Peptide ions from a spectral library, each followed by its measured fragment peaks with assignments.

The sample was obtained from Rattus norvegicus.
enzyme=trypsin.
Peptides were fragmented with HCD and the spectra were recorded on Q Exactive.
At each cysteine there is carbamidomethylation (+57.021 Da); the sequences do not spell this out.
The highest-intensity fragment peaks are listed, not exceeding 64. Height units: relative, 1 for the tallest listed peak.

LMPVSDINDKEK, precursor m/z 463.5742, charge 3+
141.1024(0.06)
143.1182(0.14)
147.0437(0.08)
147.1129(0.33) [y1]
148.0758(0.05)
152.0710(0.09)
158.0925(0.04)
159.0778(0.05)
159.0920(0.09)
169.0976(0.09)
169.1336(1.00)
171.1134(0.05)
173.1291(0.08)
175.1189(0.22)
180.1017(0.05)
185.1653(0.06)
187.0909(0.05)
187.1085(0.15)
191.0854(0.05)
193.0971(0.08)
197.1287(0.15)
201.1239(0.07)
215.1027(0.07)
217.1364(0.38) [a2]
221.0920(0.23)
226.1179(0.04)
240.1357(0.09)
242.1509(0.04)
244.1671(0.09)
248.1606(0.09)
258.1452(0.10) [y2-H2O]
261.1239(0.04)
276.1577(0.06) [y2]
279.6403(0.05)
288.2015(0.08)
294.1825(0.10)
300.7823(0.07)
300.8180(0.07)
302.1468(0.05)
302.6778(0.05)
303.1794(0.06)
315.1129(0.05)
323.1374(0.05)
360.0278(0.08)
364.1660(0.06)
399.1869(0.07)
404.2505(0.06) [y3]
430.1777(0.14)
435.1615(0.06)
461.2170(0.28)
540.2595(0.11)
544.2818(0.09)
558.2695(0.91)
561.2992(0.06)
565.2744(0.04)
582.2004(0.06)
604.3424(0.13)
705.3441(0.05)
746.4064(0.05) [y6]
762.3555(0.18)
788.3665(0.07)
861.4292(0.04) [y7]
948.4596(0.28) [y8]
1047.5322(0.07) [y9]
Chance of being right: 0.99

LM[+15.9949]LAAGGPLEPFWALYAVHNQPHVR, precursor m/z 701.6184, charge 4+
159.0917(0.30) [Imm-W]
173.1287(0.07)
175.1188(0.16) [y1]
180.1019(0.29)
183.1493(0.14) [internal-PL-CO]
185.1283(0.05) [internal-LA]
211.1440(0.10) [internal-PL]
212.1038(0.06) [internal-GGP]
217.1336(0.54) [internal-PF-CO]
242.1505(0.05)
245.1282(0.36) [internal-PF]
258.1233(0.12) [internal-WA]
261.1268(0.24) [b2]
274.1877(0.05) [y2]
325.1864(0.06) [internal-GGPL]
332.1647(0.08) [internal-M[+15.9949]LA]
334.1503(0.06)
340.1866(0.16) [internal-PLE]
348.1918(0.09) [internal-ALY]
364.1934(0.10)
371.2099(0.07) [internal-WAL]
374.2109(0.13) [b3]
403.2039(0.08) [internal-M[+15.9949]LAA]
405.1903(0.08) [internal-FWA]
419.2249(0.07)
431.2068(0.22) [internal-PFW]
444.2357(0.06) [y7²⁺]
445.2476(0.10) [b4]
502.2444(0.29) [internal-PFWA]
508.2984(0.49) [y4]
516.2816(0.08) [b5]
517.2366(0.08)
525.2680(0.05)
529.2821(0.07) [y9²⁺]
559.2938(0.05)
566.3279(0.16) [b7-CH4SO]
573.3029(0.08) [b6]
585.3018(0.07)
602.3306(0.15) [a7]
610.8185(0.13) [y10²⁺]
612.3188(0.17) [y15³⁺]
615.3271(0.14) [internal-PFWAL]
630.3275(1.00) [b7]
636.3578(0.14) [y5]
667.3589(0.18) [y11²⁺]
727.3807(0.07) [b8]
750.3989(0.41) [y6]
778.3876(0.09) [internal-PFWALY]
795.9178(0.29) [y13²⁺]
840.4639(0.12) [b9]
841.4550(0.08)
849.4289(0.08)
869.4485(0.14) [y14²⁺]
887.4590(0.69) [y7]
917.9771(0.38) [y15²⁺]
969.5057(0.16) [b10]
973.9933(0.05) [y16-NH3²⁺]
986.5269(0.33) [y8]
1057.5638(0.43) [y9]
1083.5315(0.05)
1220.6260(0.41) [y10]
1327.6573(0.06)
1333.7111(0.18) [y11]
1404.7496(0.16) [y12]
Chance of being right: 0.99

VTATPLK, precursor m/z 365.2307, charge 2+
141.1024(0.04)
143.0818(0.06)
145.0612(0.05)
147.1127(0.26) [y1]
154.0976(0.03)
155.0816(0.05)
158.0925(0.08)
159.0923(0.05)
159.1132(0.05)
169.0971(0.03)
171.0765(0.03)
173.1288(0.16) [a2]
175.1191(0.40)
181.0973(0.05)
183.1142(0.04) [b2-H2O]
183.1502(0.05)
185.1649(0.20)
186.1246(0.04)
187.1085(0.04)
189.0872(0.04)
197.1286(0.29)
198.1271(0.03)
199.1813(0.06)
201.1236(0.07) [b2]
204.1347(0.21)
209.0929(0.04)
211.1449(0.05)
213.1605(0.06)
216.0990(0.06)
217.0825(0.05)
223.1561(0.06)
225.1240(0.05)
226.1187(0.12)
226.1548(0.03)
244.1666(0.10) [a3]
251.1512(0.04)
260.1978(0.04) [y2]
300.7972(0.03)
301.1869(0.15)
304.1610(0.10)
329.1787(0.03)
348.1559(0.08)
356.1428(0.03)
357.2495(0.25) [y3]
367.1978(0.09)
372.2235(0.20)
374.2173(0.04)
391.1930(1.00)
430.2774(0.04)
458.2976(0.04) [y4]
485.3080(0.24)
504.2759(0.23)
511.3269(0.06) [y5-H2O]
514.2673(0.05)
519.2878(0.28)
528.3264(0.07)
529.3363(0.13) [y5]
560.2928(0.07)
584.3760(0.13)
611.2805(0.07)
612.3700(0.04) [y6-H2O]
628.3090(0.03)
630.3806(0.18) [y6]
632.3730(0.05)
Chance of being right: 0.99